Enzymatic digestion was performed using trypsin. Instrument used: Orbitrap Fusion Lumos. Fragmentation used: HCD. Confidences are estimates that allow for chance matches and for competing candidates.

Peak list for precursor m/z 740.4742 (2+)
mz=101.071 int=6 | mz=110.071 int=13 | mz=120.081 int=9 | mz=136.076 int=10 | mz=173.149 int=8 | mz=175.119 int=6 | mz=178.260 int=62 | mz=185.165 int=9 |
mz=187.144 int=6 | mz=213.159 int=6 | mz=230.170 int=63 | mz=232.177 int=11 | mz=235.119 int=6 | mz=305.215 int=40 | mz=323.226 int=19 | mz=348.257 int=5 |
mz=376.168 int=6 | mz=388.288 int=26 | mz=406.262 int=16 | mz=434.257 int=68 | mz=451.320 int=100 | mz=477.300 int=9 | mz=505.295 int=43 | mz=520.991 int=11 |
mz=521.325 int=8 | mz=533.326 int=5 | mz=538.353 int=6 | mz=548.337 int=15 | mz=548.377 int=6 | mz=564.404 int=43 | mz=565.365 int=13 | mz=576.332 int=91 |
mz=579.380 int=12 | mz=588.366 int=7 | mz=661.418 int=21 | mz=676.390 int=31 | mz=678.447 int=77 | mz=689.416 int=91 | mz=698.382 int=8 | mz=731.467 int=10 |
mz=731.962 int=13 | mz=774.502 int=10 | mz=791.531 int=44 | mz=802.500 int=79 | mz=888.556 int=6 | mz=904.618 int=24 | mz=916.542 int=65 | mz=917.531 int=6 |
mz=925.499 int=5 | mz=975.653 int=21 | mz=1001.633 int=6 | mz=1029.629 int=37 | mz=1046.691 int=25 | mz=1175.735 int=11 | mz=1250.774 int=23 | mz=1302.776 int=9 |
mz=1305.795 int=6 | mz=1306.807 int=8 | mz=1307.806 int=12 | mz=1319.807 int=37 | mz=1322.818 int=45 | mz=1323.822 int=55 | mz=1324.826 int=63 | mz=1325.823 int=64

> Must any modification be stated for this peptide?
The answer is yes: a TMTpro tag on the N-terminus and a TMTpro tag on K8.

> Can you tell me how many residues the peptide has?
The peptide has 8 residues.

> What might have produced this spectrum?
[TMTpro]-EAALLNLK[TMTpro] (confidence 0.99)

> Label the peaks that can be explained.
305.22 [whole tag], 406.26 [a1], 434.26 [b1], 451.32 [y1], 477.30 [a2], 505.30 [b2], 548.34 [a3], 564.40 [y2], 576.33 [b3], 661.42 [y3-NH3], 678.45 [y3], 689.42 [b4], 731.47 [prec-H2O 2+], 731.96 [prec-NH3 2+], 774.50 [y4-NH3], 791.53 [y4], 802.50 [b5], 904.62 [y5], 916.54 [b6], 975.65 [y6], 1001.63 [a7], 1029.63 [b7], 1046.69 [y7]

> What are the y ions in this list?
y1, y2, y3, y4, y5, y6 and y7.

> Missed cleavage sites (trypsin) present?
There are none.

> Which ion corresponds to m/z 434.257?
The peak at m/z 434.257 belongs to b1, i.e. the first residue (E), charge 1+.